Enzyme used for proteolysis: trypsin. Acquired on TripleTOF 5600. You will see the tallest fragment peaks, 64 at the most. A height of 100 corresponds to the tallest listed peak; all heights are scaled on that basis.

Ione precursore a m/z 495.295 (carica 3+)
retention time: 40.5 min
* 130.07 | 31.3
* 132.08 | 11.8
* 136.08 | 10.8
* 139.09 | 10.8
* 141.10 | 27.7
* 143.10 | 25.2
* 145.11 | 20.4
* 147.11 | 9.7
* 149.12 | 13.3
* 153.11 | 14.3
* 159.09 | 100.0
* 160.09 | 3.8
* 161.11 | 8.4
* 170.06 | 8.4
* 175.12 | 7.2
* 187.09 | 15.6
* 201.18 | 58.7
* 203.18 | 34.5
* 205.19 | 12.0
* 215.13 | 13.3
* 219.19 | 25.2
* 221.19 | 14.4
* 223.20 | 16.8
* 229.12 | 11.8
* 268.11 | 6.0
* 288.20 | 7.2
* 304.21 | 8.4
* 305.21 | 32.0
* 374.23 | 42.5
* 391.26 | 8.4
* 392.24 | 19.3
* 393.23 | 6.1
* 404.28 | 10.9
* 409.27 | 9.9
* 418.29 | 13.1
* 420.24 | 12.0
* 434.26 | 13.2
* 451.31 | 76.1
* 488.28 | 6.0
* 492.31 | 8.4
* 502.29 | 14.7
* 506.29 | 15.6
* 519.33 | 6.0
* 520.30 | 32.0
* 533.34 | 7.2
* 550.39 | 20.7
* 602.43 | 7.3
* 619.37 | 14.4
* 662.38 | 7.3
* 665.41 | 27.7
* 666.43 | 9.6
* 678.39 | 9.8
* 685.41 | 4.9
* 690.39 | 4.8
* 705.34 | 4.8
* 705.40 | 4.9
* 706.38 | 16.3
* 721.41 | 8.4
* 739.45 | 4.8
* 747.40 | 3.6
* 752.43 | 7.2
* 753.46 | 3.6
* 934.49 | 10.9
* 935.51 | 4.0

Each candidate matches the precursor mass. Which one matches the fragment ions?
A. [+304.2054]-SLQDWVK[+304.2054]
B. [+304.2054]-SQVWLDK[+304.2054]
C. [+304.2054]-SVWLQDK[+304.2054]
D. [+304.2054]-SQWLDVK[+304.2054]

D
Count of matched b and y ions: 4 for A, 4 for B, 2 for C and 7 for D.

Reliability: 0.98
What each peak is: 159.09 = W immonium; 305.21 = intact tag; 392.24 = b1+; 451.31 = y1+; 492.31 = a2+; 502.29 = b2-H2O+; 520.30 = b2+; 550.39 = y2+; 665.41 = y3+; 678.39 = a3+; 706.38 = b3+; 934.49 = b5+